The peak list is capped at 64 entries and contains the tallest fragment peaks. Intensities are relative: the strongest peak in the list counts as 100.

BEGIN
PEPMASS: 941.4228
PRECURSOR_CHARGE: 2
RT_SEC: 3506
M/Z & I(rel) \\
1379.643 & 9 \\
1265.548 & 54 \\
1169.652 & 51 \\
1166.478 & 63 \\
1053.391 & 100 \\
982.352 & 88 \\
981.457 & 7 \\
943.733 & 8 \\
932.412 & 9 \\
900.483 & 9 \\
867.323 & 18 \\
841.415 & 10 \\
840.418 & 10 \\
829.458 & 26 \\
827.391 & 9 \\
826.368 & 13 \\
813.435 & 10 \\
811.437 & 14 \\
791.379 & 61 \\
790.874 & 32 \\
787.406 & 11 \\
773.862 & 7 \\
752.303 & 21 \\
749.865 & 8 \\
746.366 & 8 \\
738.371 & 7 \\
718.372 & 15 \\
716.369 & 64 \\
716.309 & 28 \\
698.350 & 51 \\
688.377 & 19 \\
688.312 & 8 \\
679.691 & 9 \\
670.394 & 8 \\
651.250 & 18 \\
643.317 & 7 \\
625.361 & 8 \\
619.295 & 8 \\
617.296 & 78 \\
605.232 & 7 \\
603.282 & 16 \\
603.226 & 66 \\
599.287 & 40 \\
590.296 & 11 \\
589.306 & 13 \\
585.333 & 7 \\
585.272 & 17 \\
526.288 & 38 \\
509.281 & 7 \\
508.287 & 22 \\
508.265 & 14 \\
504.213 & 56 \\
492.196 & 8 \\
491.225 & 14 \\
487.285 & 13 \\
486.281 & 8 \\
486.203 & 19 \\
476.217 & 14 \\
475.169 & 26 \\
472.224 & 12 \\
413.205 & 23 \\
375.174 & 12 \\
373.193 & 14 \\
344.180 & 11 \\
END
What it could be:
1. ETIC(cam)IVLADESC(cam)SNDR, 65%
2. ETIC(cam)IVLADDSC(cam)SNER, 35%
The evidence is split between these peptides.
Precursor neutral mass: 1880.831 Da
What each peak is for the first candidate: 1053.391 y9, 982.352 y8, 617.296 b5, 716.369 b6, 1166.478 y10, 504.213 b4, 1265.548 y11, 698.350 b6-H2O, 599.287 b5-H2O, 829.458 b7, 486.203 b4-H2O, 651.250 y5, 867.323 y7, 373.193 int. C(cam)IV, 476.217 a4, 491.225 y4, 811.437 b7-H2O, 826.368 y14++, 344.180 b3, 900.483 b8, 932.412 precursor-H2O++

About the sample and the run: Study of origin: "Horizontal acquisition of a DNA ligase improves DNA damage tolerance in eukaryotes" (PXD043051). organism=Adineta vaga. The sample: material: whole animal soluble protein extract. Proteolytic enzyme: trypsin. Instrument | timsTOF Pro.